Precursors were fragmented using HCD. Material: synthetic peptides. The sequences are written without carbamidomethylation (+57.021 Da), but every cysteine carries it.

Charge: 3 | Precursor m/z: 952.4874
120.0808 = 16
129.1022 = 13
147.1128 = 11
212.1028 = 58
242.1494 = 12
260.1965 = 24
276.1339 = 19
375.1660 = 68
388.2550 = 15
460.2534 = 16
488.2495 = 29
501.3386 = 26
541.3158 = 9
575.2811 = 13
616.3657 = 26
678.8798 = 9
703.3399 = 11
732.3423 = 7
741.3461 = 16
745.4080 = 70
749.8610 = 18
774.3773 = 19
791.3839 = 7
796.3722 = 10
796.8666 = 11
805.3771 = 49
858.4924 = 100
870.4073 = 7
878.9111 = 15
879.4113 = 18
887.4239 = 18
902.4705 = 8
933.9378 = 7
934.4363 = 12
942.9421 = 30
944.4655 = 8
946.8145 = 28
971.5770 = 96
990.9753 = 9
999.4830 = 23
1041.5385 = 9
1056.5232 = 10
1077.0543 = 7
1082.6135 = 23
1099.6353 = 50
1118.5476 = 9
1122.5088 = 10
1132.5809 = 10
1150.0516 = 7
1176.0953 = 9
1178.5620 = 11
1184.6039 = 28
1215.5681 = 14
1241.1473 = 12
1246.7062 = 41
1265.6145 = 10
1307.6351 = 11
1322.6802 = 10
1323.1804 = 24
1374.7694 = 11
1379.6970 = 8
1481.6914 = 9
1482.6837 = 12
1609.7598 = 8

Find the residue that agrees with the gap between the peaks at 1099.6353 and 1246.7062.
The residue matching the gap of 147.0709 is phenylalanine (F), residue mass 147.0684.

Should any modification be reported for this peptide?
The answer is no.

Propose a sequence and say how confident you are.
PNYLSQAKTDFSEQFQLLEDLQLK
Conf.: very high, 99%

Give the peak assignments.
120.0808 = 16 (immonium F)
129.1022 = 13 (y1-H2O)
147.1128 = 11 (y1)
212.1028 = 58 (b2)
242.1494 = 12 (int. QL)
260.1965 = 24 (y2)
276.1339 = 19 (int. QF)
375.1660 = 68 (b3)
388.2550 = 15 (y3)
460.2534 = 16 (a4)
488.2495 = 29 (b4)
501.3386 = 26 (y4)
541.3158 = 9 (y9-H2O²⁺)
575.2811 = 13 (b5)
616.3657 = 26 (y5)
678.8798 = 9 (y11-H2O²⁺)
703.3399 = 11 (b6)
732.3423 = 7 (b13-H2O²⁺)
741.3461 = 16 (b13²⁺)
745.4080 = 70 (y6)
749.8610 = 18 (?)
774.3773 = 19 (b7)
791.3839 = 7 (?)
796.3722 = 10 (b14-H2O²⁺)
796.8666 = 11 (b14-NH3²⁺)
805.3771 = 49 (b14²⁺)
858.4924 = 100 (y7)
870.4073 = 7 (?)
878.9111 = 15 (b15²⁺)
879.4113 = 18 (b15²⁺+i)
887.4239 = 18 (?)
902.4705 = 8 (b8)
933.9378 = 7 (b16-H2O²⁺)
934.4363 = 12 (b16-NH3²⁺)
942.9421 = 30 (b16²⁺)
944.4655 = 8 (?)
946.8145 = 28 (prec-NH3³⁺)
971.5770 = 96 (y8)
990.9753 = 9 (b17-NH3²⁺)
999.4830 = 23 (b17²⁺)
1041.5385 = 9 (y17²⁺)
1056.5232 = 10 (?)
1077.0543 = 7 (y18²⁺)
1082.6135 = 23 (y9-NH3)
1099.6353 = 50 (y9)
1118.5476 = 9 (b10)
1122.5088 = 10 (?)
1132.5809 = 10 (y19-NH3²⁺)
1150.0516 = 7 (?)
1176.0953 = 9 (y20-NH3²⁺)
1178.5620 = 11 (?)
1184.6039 = 28 (y20²⁺)
1215.5681 = 14 (?)
1241.1473 = 12 (y21²⁺)
1246.7062 = 41 (y10)
1265.6145 = 10 (b11)
1307.6351 = 11 (?)
1322.6802 = 10 (y22²⁺)
1323.1804 = 24 (y22²⁺+i)
1374.7694 = 11 (y11)
1379.6970 = 8 (y23²⁺)
1481.6914 = 9 (b13)
1482.6837 = 12 (b13+i)
1609.7598 = 8 (b14)

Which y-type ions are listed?
y1, y2, y3, y4, y5, y6, y7, y8, y9, y10, y11, y17, y18, y20, y21, y22 and y23.

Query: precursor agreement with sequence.
The error is +0.5 ppm, given a calculated m/z of 952.4869.

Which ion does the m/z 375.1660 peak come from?
That peak, m/z 375.1660, is b3: the first 3 residues (PNY), charge 1+.